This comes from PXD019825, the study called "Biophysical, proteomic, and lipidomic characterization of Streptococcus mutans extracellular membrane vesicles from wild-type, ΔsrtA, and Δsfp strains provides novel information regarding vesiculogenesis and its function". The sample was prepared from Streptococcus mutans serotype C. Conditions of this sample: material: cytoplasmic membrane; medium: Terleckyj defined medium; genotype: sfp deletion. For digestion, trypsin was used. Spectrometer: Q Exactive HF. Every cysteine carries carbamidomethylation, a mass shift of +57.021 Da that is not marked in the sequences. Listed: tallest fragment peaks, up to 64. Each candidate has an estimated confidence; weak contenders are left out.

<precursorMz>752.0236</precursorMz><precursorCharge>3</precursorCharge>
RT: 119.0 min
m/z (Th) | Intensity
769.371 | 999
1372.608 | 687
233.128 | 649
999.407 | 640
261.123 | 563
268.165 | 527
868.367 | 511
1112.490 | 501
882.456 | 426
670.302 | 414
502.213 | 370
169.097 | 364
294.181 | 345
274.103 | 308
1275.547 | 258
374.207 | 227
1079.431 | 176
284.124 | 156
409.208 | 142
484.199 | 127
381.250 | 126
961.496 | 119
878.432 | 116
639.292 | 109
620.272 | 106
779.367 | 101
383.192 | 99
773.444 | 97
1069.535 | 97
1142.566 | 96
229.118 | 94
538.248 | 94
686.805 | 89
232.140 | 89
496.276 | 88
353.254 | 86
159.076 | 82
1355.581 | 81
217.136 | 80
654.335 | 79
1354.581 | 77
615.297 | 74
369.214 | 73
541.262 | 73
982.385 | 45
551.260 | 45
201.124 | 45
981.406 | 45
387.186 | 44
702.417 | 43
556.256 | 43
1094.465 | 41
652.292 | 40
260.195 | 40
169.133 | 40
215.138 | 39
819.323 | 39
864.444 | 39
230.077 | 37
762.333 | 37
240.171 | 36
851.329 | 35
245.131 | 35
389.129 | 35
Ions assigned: 294.181: y(2); 409.208: y(3); 538.248: y(4); 639.292: y(5); 868.367: y(7); 999.407: y(8); 1112.490: y(9); 1275.547: y(10); 1372.608: y(11); 686.805: y(11)++; 159.076: b(2); 274.103: b(3); 387.186: b(4); 502.213: b(5); 670.302: b(7); 769.371: b(8); 882.456: b(9); 1142.566: b(11); 982.385: y(8)-NH3; 1355.581: y(11)-NH3; 484.199: b(5)-H2O; 652.292: b(7)-H2O; 864.444: b(9)-H2O; 961.496: b(10)-H2O; 169.097: internal PA; 201.124: internal DL-CO; 217.136: internal LM-CO; 229.118: internal DL; 230.077: internal DN; 233.128: internal PY-CO; 245.131: internal LM; 261.123: internal PY; 268.165: internal PAV; 284.124: internal DPA; 374.207: internal IPY; 381.250: internal PAVI; 383.192: internal DPAV; 620.272: internal PYLMD
Assignment: TGDLDPAVIPYLMDNTEDFK
Match probability: 0.99
PTMs: none
Molecular formula: C100H152N22O35S
Monoisotopic mass: 2253.0511 Da
Precursor error: -1.0 ppm
Backbone bonds with an ion: 15 of 19
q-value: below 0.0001
Protein match: Acetate kinase (ackA, Q8DS57)
Observed mass: 2253.049 Da
Residues whose order the peaks leave open: T1-G2, P6-A7, D14-N15, F19-K20